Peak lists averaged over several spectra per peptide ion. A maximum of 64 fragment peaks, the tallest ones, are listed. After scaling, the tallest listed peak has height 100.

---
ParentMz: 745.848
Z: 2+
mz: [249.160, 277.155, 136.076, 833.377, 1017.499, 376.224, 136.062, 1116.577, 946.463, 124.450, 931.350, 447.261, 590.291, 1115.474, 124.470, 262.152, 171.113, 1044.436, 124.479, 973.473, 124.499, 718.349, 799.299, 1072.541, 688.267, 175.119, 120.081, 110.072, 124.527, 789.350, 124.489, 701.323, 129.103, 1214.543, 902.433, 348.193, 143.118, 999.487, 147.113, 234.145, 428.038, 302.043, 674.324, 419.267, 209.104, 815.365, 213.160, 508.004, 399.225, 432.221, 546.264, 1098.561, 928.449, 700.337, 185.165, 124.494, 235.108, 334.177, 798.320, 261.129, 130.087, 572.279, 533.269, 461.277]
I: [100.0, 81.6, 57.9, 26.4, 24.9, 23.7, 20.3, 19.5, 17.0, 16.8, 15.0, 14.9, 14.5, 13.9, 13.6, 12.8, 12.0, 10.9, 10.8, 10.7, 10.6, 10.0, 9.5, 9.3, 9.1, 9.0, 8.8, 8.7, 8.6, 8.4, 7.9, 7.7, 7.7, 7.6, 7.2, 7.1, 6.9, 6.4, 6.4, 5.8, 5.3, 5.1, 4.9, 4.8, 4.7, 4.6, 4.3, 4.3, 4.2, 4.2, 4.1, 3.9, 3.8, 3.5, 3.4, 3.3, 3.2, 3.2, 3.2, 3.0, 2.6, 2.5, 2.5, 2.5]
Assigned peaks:
  136.08 Imm-Y
  143.12 int VA-28
  171.11 int VA
  175.12 y1
  185.17 int IV-28
  213.16 int IV
  249.16 a2
  262.15 y2
  277.16 b2
  376.22 b3
  399.23 int VALD
  419.27 a4
  432.22 y4-98
  447.26 b4
  533.27 y5-98
  590.29 y6-98
  688.27 y6
  718.35 y7-98
  798.32 y7-18
  799.30 y7-17
  833.38 y8-98
  931.35 y8
  946.46 y9-98
  1017.50 y10-98
  1044.44 y9
  1115.47 y10
  1116.58 y11-98
  1214.54 y11
First choice: YIVALDQGTTS[Phospho]SR
Conf.: 65%
Competing matches: YIVALDQGTT[Phospho]SSR (prob. 20%); YIVALDQGTTSS[Phospho]R (prob. 5%)
Positional isomers that this scan does not fully resolve.
Protein's organism: Escherichia coli

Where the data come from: organism=Escherichia coli. Fragmentation type: HCD.